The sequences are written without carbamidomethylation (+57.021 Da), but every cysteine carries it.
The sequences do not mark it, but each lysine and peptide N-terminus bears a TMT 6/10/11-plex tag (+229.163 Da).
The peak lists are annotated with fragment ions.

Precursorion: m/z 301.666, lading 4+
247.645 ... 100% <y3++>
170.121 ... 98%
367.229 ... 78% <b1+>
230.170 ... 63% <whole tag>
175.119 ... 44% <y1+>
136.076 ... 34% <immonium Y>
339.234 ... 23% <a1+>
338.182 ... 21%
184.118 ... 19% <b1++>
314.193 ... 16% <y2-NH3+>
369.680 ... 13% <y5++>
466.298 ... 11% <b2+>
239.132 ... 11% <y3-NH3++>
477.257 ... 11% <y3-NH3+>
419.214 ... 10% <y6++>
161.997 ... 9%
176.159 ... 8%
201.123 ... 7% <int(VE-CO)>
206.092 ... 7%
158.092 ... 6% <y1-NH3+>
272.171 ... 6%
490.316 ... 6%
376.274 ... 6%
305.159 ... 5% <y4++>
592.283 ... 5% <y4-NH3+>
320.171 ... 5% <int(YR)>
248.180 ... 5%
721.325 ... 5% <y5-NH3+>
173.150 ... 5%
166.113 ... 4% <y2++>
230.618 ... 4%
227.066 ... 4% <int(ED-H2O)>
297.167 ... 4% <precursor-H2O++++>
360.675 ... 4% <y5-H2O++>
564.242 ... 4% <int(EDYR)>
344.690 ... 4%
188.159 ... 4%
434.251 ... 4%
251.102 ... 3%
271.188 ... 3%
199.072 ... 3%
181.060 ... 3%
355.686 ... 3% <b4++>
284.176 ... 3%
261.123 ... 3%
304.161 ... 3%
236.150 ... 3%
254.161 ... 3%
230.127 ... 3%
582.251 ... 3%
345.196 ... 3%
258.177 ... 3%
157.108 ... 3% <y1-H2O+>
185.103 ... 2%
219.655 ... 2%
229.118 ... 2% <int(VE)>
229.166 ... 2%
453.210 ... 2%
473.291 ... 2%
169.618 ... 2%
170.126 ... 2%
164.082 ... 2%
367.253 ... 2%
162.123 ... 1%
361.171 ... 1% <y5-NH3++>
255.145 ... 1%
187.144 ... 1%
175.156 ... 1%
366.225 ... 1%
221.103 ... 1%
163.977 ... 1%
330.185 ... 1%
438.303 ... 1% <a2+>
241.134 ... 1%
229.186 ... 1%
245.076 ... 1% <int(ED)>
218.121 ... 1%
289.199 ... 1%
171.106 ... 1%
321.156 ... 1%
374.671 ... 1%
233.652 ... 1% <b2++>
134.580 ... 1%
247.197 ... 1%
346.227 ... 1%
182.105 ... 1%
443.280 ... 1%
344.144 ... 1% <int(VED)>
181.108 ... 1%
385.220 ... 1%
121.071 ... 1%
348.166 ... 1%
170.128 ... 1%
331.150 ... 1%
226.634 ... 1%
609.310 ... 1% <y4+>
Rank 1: HVEDYRR [99%]
PTMs: only the fixed ones
Chemical formula: C49[13C]4H83N16[15N]O15
Monoisotopic mass: 1202.6359 Da
Explained intensity: 65%
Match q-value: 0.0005
Measured neutral mass: 1202.635 Da
Residues the ladder does not order: none

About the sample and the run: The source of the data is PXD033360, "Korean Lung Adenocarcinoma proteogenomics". The biological source of the sample is Homo sapiens. Experimental condition: material: lung tissue; clinical group: never-smoker lung adenocarcinoma without EGFR or ALK alteration; extract: tryptic peptides, high-pH reversed-phase fraction, global proteome; fraction: 21. Proteolytic enzyme: trypsin. For these measurements the instrument was Q Exactive and fragmentation was done by HCD.